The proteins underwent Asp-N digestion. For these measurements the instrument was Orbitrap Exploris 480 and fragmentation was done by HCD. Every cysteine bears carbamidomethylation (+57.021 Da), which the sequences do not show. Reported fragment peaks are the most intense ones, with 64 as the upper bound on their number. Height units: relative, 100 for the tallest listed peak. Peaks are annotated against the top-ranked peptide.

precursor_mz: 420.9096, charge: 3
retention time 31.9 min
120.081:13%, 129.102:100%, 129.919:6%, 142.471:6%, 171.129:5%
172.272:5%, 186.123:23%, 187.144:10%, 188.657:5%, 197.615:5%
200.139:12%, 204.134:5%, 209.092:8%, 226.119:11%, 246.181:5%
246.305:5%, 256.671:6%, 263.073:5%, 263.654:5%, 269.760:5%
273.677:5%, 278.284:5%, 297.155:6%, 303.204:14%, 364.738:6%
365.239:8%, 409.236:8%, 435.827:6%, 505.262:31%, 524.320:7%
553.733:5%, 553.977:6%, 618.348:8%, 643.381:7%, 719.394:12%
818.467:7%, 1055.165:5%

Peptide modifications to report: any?
No, none to report.

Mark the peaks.
y2 = 246.181, y3 = 303.204, y5 = 505.262, y6 = 618.348, y7 = 719.394, y8 = 818.467, b6 = 643.381, b2-H2O = 226.119, b3-H2O = 297.155, b5-H2O = 524.320

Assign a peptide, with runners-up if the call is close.
DKAKVTISDGKV (0.99)